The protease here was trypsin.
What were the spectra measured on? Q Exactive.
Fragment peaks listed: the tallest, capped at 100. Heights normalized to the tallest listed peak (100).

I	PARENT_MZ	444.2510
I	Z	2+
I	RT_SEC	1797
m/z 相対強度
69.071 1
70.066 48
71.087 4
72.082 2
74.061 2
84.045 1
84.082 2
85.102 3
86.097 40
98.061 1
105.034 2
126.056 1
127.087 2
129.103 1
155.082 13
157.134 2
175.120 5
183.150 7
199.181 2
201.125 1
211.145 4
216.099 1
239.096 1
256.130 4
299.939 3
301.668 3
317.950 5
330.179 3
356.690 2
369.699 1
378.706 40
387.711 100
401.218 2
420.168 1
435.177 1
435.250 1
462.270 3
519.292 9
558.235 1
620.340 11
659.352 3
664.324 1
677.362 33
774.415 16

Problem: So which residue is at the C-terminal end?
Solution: Arginine [R].

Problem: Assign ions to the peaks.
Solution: 175.12 = y1 +R | 462.27 = y4 +STV | 519.29 = y5 +G | 620.34 = y6 +T | 677.36 = y7 +G | 774.42 = y8 +P | 387.71 = y8^2+ | 211.15 = b2 +IP | 301.67 = y6-H2O^2+ | 659.35 = y7-H2O | 330.18 = y7-H2O^2+ | 378.71 = y8-H2O^2+ | 183.15 = a2 | 435.25 = precursor-H2O^2+ | 127.09 = int PG-CO | 155.08 = int PG | 201.13 = int TV | 216.10 = int GTG | 256.13 = int PGT | 70.07 = imm(P) | 72.08 = imm(V) | 74.06 = imm(T) | 86.10 = imm(L/I)

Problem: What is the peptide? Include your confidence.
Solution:
* IPGTGSTVR - 99%

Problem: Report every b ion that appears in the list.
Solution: b2.

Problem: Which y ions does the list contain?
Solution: y1, y4, y5, y6, y7 and y8.

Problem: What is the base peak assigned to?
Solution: m/z 387.711 is identified as y8^2+, representing the last 8 residues (PGTGSTVR), charge 2+.